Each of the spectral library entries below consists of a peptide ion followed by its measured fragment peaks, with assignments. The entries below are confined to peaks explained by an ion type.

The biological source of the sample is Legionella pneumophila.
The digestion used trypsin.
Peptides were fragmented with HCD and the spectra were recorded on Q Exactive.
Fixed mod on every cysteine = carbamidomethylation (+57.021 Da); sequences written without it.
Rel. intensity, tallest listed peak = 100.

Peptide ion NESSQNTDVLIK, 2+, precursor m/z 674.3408
<peaks>
101.071=10% (imm Q)
102.055=16% (imm E)
129.102=13% (y(1)-H2O)
130.086=19% (y(1)-NH3)
147.113=42% (y(1))
157.061=9% (SS-H2O internal)
175.071=4% (SS internal)
199.071=26% (ES-H2O internal)
216.098=90% (a(2))
217.082=4% (ES internal)
226.082=51% (b(2)-H2O)
227.066=13% (b(2)-NH3)
244.093=100% (b(2))
260.197=21% (y(2))
313.114=12% (b(3)-H2O)
314.098=10% (b(3)-NH3)
331.124=16% (b(3))
373.281=31% (y(3))
400.146=9% (b(4)-H2O)
418.156=4% (b(4))
430.193=5% (NTDV internal)
456.761=4% (y(8)-H2O++)
472.349=21% (y(4))
546.215=4% (b(5))
587.376=13% (y(5))
688.424=19% (y(6))
785.440=7% (y(7)-NH3)
802.466=42% (y(7))
912.514=4% (y(8)-H2O)
913.498=15% (y(8)-NH3)
930.526=17% (y(8))
999.543=4% (y(9)-H2O)
1000.533=4% (y(9)-NH3)
1017.557=46% (y(9))
1087.569=5% (y(10)-NH3)
1104.589=90% (y(10))
</peaks>
Assignment confidence: 99%

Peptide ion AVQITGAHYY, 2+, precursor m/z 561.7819
<peaks>
101.071=53% (imm Q)
110.072=25% (imm H)
129.066=4% (GA internal)
136.076=21% (imm Y)
143.118=100% (a(2))
159.076=5% (TG internal)
171.113=47% (b(2))
182.081=5% (y(1))
197.128=17% (IT-H2O internal)
200.139=27% (VQ-CO internal)
209.103=5% (AH internal)
214.155=16% (QI-CO internal)
215.139=4% (IT internal)
228.134=17% (VQ internal)
242.150=8% (QI internal)
266.125=17% (GAH internal)
273.134=4% (HY-CO internal)
299.171=51% (b(3))
301.129=11% (HY internal)
345.144=12% (y(2))
356.158=8% (y(6)++)
367.172=21% (TGAH internal)
429.188=9% (GAHY internal)
467.724=20% (y(8)-H2O++)
482.203=29% (y(3))
553.240=6% (y(4))
610.262=29% (y(5))
693.300=4% (y(6)-H2O)
711.310=53% (y(6))
824.394=30% (y(7))
934.441=7% (y(8)-H2O)
935.425=17% (y(8)-NH3)
952.452=11% (y(8))
</peaks>
Assignment confidence: 99%

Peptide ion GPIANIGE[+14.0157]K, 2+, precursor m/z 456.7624
<peaks>
127.087=96% (a(2))
129.102=35% (y(1)-H2O)
130.086=11% (y(1)-NH3)
147.113=19% (y(1))
155.081=100% (b(2))
240.171=12% (a(3))
268.165=10% (b(3))
272.160=5% (y(2)-H2O)
290.171=5% (y(2))
299.171=9% (IAN internal)
347.192=32% (y(3))
428.249=11% (y(8)++)
460.273=8% (y(4))
574.319=23% (y(5))
645.356=100% (y(6))
758.440=67% (y(7))
</peaks>
Assignment confidence: 90%

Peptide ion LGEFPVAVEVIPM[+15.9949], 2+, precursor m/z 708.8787
<peaks>
102.056=4% (imm E)
120.081=29% (imm F)
143.118=7% (a(2))
166.054=12% (y(1))
171.113=17% (b(2))
199.108=17% (y(2)-CH4SO)
263.106=100% (y(2))
268.166=4% (PVA internal)
270.182=8% (VAV internal)
300.156=4% (b(3))
367.234=5% (PVAV internal)
376.190=3% (y(3))
399.225=3% (VAVE internal)
496.277=5% (PVAVE internal)
595.346=6% (PVAVEV internal)
942.494=3% (b(9))
</peaks>
Assignment confidence: 99%